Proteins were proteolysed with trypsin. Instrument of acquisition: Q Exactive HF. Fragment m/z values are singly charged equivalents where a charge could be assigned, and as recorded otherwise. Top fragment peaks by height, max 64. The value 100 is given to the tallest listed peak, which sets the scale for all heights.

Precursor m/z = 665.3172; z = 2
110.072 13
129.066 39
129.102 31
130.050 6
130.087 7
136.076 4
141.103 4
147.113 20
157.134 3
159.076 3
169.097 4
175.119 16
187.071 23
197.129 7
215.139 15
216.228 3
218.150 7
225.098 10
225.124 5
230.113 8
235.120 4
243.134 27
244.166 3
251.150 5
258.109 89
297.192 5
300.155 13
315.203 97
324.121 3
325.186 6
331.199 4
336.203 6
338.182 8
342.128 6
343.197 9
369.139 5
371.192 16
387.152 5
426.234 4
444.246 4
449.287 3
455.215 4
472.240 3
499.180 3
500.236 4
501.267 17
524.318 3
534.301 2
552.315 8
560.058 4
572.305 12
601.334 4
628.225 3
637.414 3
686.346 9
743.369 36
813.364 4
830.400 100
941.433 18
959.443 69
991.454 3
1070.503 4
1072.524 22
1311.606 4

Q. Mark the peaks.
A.
147.113: y1 +K
218.150: y2 +A
315.203: y3 +P
444.246: y4 +E
501.267: y5 +G
572.305: y6 +A
686.346: y7 +N
743.369: y8 +G
830.400: y9 +S
959.443: y10 +E
1072.524: y11 +L
129.066: b2 +AG
258.109: b3 +E
371.192: b4 +L
500.236: b5 +E
129.102: y1-18
130.087: y1-17
297.192: y3-18
426.234: y4-18
941.433: y10-18
230.113: a3
343.197: a4
472.240: a5
141.103: internal-PA-28
159.076: internal-GE-28
169.097: internal-PA
187.071: internal-GE
215.139: internal-EL-28
225.124: internal-EL-18
243.134: internal-EL
300.155: internal-GEL

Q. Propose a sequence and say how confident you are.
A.
1. AGELESGNAGEPAK (confident, 99%)

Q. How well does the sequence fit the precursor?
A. Calc. m/z 665.3177, error -0.7 ppm.

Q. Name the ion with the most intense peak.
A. The ion y9 gives the peak at m/z 830.400; it corresponds to the last 9 residues (SGNAGEPAK), charge 1+.

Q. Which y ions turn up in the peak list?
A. y1, y2, y3, y4, y5, y6, y7, y8, y9, y10 and y11.

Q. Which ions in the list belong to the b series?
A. b2, b3, b4 and b5.